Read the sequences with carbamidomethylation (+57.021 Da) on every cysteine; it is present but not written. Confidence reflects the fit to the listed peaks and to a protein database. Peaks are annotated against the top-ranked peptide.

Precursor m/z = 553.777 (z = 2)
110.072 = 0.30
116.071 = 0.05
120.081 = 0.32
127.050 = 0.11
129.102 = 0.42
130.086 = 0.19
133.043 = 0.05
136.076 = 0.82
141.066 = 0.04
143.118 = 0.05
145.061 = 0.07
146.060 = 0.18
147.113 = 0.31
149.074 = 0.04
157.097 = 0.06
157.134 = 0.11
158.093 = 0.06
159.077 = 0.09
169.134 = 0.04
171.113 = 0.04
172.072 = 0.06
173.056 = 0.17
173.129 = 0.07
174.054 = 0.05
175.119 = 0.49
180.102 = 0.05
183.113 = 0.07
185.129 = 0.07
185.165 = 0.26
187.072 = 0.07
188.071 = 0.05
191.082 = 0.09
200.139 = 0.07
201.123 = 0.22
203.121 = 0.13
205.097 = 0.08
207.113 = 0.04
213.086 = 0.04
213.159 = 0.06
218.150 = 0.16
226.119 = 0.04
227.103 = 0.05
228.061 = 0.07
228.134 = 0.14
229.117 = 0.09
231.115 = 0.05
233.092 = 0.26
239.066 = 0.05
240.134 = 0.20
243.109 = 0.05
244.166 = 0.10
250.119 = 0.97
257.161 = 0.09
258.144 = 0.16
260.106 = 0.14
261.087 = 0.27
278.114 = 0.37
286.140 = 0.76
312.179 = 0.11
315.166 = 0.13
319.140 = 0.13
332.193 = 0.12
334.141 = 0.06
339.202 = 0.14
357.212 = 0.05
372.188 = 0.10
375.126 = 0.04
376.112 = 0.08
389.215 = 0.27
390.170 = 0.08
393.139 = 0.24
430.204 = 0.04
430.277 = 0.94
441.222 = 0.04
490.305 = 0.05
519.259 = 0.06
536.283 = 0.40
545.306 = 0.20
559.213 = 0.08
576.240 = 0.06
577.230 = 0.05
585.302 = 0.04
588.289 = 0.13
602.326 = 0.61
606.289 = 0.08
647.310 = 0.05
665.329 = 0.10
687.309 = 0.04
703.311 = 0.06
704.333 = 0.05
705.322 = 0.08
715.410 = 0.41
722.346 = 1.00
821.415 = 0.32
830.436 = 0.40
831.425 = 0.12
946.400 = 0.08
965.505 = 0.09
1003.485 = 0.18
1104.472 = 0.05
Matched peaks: y7 = 722.346, b3 = 286.140, y1-H2O = 129.102, y5 = 536.283, imm F = 120.081, y8 = 821.415, y1 = 147.113, y4 = 389.215, y2-NH3 = 201.123, y1-NH3 = 130.086, b2 = 173.056, a3 = 258.144, y2 = 218.150, internal FGN = 319.140, y3-NH3 = 315.166, y3 = 332.193, y6 = 665.329, y4-NH3 = 372.188, y7-NH3 = 705.322, y2-H2O = 200.139, a2 = 145.061, y5-NH3 = 519.259, internal GEF = 334.141, y7-H2O = 704.333, internal GNA = 243.109, y6-H2O = 647.310
Candidate peptides:
- GDLVGEFGNAK [0.99]
Elemental formula: C48H75N13O17; Monoisotopic mass: 1105.5404 Da; Bond coverage: 9 of 10; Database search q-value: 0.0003

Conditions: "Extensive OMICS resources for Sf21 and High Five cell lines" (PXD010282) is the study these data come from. The study covers Spodoptera frugiperda and Trichoplusia ni. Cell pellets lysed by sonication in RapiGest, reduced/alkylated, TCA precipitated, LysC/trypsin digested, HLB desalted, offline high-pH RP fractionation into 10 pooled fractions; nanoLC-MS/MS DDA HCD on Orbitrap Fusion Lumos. Proteins were proteolysed with trypsin. The software merged each recognised isotope cluster into one peak at charge 1.